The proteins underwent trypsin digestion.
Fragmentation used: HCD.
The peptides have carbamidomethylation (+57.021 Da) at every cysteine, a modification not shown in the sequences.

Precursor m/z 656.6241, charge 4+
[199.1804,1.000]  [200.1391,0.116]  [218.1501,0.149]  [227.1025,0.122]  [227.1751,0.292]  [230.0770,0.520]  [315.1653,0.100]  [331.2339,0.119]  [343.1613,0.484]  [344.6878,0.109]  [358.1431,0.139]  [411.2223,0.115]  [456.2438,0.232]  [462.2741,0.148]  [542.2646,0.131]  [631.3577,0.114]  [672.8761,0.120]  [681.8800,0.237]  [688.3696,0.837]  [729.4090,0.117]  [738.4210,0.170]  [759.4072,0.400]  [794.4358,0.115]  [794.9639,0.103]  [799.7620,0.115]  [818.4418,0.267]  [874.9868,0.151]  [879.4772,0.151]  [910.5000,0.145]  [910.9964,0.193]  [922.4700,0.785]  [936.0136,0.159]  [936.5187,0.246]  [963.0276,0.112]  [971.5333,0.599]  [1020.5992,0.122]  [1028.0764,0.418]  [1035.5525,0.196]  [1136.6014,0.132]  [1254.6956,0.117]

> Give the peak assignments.
* 218.15 = y2 +AK
* 331.23 = y3 +L
* 462.27 = y4 +M
* 688.37 = y6 +PE
* 344.69 = y6++
* 759.41 = y7 +A
* 922.47 = y8 +Y
* 1035.55 = y9 +L
* 1136.60 = y10 +T
* 879.48 = y15++
* 936.01 = y16++ +L
* 971.53 = y17++ +A
* 1028.08 = y18++ +L
* 799.76 = y21+++ +DNL
* 227.18 = b2 +LL
* 456.24 = b4 +DN
* 794.96 = b14++
* 200.14 = y2-H2O
* 963.03 = y17-NH3++
* 199.18 = a2
* 227.10 = int. PE
* 230.08 = int. DN
* 343.16 = int. LDN
* 358.14 = int. PEM
* 542.26 = int. PEMLA
* 936.52 = y16++ isotope

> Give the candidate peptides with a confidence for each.
LLDNLLALIRTHNTLYAPEMLAK
Confidence: 0.99

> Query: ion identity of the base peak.
The signal at m/z 199.1804 corresponds to a2, namely the first 2 residues (LL), charge 1+, minus CO.

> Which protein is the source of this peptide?
Exportin-5 (XPO5, Q9HAV4), residues 772 to 794.